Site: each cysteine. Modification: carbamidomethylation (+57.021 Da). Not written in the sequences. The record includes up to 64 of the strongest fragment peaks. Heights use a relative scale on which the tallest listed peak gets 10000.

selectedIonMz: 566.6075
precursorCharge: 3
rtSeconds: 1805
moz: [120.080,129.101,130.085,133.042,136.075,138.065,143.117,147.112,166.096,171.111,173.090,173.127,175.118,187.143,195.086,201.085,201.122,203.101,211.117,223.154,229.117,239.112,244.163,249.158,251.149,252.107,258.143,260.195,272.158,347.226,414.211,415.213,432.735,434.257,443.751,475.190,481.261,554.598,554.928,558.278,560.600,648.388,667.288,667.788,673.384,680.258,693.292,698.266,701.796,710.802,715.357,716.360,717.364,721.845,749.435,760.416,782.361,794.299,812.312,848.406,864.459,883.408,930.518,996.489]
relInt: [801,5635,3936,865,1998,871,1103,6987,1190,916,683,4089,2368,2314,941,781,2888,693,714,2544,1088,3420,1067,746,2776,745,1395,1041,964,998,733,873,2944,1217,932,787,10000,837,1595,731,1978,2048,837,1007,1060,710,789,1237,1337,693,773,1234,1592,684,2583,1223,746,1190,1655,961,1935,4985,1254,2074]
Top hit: HTEGSADNHTTLSSLK - confident, 99%
Modifications: none
Theoretical neutral mass: 1696.8016 Da
Explained intensity: 35%
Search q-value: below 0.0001
What each peak is:
y1	147.112
y2	260.195
y3	347.226
y4	434.257
y6	648.388
y7	749.435
y8 2+	443.751
b2	239.112
b7	698.266
b8	812.312
b9 2+	475.190
y1-H2O	129.101
y1-NH3	130.085
b7-H2O	680.258
b8-H2O	794.299
b13-H2O 2+	667.288
b14-H2O 2+	710.802
a2	211.117
precursor-H2O 3+	560.600
b13-H2O 2+ 13C	667.788

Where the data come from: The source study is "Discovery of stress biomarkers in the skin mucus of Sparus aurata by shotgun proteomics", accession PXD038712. The biological material was derived from Sparus aurata. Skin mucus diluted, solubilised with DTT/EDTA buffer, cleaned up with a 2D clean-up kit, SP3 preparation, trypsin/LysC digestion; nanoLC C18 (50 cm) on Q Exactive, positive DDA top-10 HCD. Sample conditions: material: skin mucus; treatment: repeated net-handling. The proteins were cleaved with trypsin. Instrument: Q Exactive.